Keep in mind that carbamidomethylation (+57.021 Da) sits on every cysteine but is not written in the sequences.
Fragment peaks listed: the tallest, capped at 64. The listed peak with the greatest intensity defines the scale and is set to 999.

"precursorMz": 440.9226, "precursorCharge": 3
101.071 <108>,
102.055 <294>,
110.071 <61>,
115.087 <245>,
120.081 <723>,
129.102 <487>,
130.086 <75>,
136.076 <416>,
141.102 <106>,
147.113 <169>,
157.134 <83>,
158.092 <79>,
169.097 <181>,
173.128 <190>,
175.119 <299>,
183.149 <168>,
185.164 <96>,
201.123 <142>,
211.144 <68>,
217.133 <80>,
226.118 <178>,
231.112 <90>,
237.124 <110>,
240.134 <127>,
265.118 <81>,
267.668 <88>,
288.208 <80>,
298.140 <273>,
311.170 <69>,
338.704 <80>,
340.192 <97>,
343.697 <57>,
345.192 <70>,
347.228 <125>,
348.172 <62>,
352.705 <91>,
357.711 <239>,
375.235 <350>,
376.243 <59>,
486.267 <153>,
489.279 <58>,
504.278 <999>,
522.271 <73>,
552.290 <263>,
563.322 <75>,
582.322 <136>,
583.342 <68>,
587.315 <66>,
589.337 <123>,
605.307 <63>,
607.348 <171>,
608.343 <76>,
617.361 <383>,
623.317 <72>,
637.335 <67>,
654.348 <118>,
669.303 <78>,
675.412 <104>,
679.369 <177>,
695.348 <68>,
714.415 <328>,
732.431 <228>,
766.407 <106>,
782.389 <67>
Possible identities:
1. LKTYTPLESLR	very high, 99%
Modifications: none
Chemical formula: C60H101N15O18
Calculated monoisotopic mass: 1319.7449 Da
Backbone bonds with an ion: 5 of 10
Stretches of unproven order: L1-T5, S9-L10
Labelled peaks:
immonium E 102.055
immonium Y 136.076
y1-NH3 158.092
y1 175.119
b6-H2O++ 343.697
b6++ 352.705
y6++ 357.711
y3 375.235
y4-H2O 486.267
y4 504.278
b5-H2O 589.337
b5 607.348
y5 617.361
y6 714.415

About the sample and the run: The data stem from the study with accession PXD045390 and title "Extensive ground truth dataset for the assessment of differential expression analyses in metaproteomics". Protease used: trypsin. Instrument = Orbitrap Exploris 480; fragmentation = HCD.